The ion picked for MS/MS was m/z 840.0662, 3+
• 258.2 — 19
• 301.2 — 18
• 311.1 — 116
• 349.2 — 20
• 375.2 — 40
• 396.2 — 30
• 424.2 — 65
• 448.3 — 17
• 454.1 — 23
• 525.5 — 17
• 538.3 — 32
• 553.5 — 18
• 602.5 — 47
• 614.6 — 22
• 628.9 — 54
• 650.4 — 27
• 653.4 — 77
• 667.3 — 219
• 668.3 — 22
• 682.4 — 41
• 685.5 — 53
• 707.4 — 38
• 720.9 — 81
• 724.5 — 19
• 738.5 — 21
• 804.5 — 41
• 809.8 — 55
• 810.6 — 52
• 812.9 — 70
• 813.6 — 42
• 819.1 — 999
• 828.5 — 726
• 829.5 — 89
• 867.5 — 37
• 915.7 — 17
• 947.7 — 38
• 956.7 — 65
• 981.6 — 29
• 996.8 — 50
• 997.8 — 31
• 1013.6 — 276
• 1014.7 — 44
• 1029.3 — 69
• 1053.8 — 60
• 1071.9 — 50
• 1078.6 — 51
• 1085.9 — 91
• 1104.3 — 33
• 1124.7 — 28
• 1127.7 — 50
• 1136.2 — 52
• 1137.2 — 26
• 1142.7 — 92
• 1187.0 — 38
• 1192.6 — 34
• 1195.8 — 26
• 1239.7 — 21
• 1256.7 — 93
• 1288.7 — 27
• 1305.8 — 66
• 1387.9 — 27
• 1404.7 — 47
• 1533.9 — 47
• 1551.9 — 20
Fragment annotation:
m/z 349.2: y3
m/z 375.2: a3
m/z 614.6: y10++
m/z 947.7: b16++
m/z 1085.9: b18++
m/z 1136.2: b19++
Interpretation: M(+15.99)RVNVTLAC(+57.02)TEC(+57.02)GDRNYITTK
Estimated probability: 0.90
PTMs: oxidation on M1, carbamidomethylation on C9 and carbamidomethylation on C12
Elemental formula: C102H172N32O36S3
Error: -0.3 ppm
Explained intensity: 5%
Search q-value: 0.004
Observed mass: 2517.177 Da

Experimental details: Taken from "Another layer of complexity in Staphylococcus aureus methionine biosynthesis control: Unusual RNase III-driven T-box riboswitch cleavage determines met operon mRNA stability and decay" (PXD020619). This one is from Staphylococcus aureus subsp. aureus str. Newman. Recorded for this sample: strain: Newman; material: cells; medium: chemically defined medium without methionine; treatment: methionine addition after methionine deprivation; dose: 10 mM methionine. Enzyme: trypsin. The fragment scans are low resolution (about ±0.5 m/z).